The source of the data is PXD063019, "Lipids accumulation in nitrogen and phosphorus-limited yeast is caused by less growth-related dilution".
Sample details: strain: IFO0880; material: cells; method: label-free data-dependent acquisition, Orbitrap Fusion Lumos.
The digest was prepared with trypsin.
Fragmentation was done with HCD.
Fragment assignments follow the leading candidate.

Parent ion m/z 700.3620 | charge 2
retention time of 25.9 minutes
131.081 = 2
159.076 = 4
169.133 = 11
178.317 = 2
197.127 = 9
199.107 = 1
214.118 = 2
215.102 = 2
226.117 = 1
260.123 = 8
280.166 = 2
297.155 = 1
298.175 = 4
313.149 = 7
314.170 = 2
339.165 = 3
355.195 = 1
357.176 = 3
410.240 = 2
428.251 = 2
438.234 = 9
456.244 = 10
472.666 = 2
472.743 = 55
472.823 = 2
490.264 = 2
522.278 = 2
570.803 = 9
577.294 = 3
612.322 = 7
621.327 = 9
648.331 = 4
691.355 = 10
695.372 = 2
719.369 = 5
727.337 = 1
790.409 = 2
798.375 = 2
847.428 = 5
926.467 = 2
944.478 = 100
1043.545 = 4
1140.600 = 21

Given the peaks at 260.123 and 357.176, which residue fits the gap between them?
That is a gap of 97.053, so it matches proline (P) (residue mass 97.053).

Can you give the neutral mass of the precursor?
1398.709 Da, the result of (m/z minus 1.00728) times 2.

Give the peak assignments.
* 490.264 = y6
* 577.294 = y7
* 648.331 = y8
* 719.369 = y9
* 790.409 = y10
* 847.428 = y11
* 944.478 = y12
* 472.743 = y12++
* 1043.545 = y13
* 522.278 = y13++
* 1140.600 = y14
* 570.803 = y14++
* 621.327 = y15++
* 159.076 = b2
* 260.123 = b3
* 357.176 = b4
* 456.244 = b5
* 926.467 = y12-H2O
* 612.322 = y15-H2O++
* 339.165 = b4-H2O
* 438.234 = b5-H2O
* 131.081 = a2
* 428.251 = a5
* 691.355 = precursor-H2O++
* 169.133 = internal PV-CO
* 197.127 = internal PV
* 199.107 = internal TP
* 214.118 = internal AAA
* 226.117 = internal PGA
* 280.166 = internal TPV-H2O
* 297.155 = internal PGAA
* 298.175 = internal TPV

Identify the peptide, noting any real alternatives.
SATPVPGAAASGSGAAK
How sure: near certain, 99%

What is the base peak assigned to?
Peak m/z 944.478 -> y12: the last 12 residues (PGAAASGSGAAK), charge 1+.

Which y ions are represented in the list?
y6, y7, y8, y9, y10, y11, y12, y13, y14 and y15.

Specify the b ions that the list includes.
b2, b3, b4 and b5.

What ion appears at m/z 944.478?
m/z 944.478 = y12; the last 12 residues (PGAAASGSGAAK), charge 1+.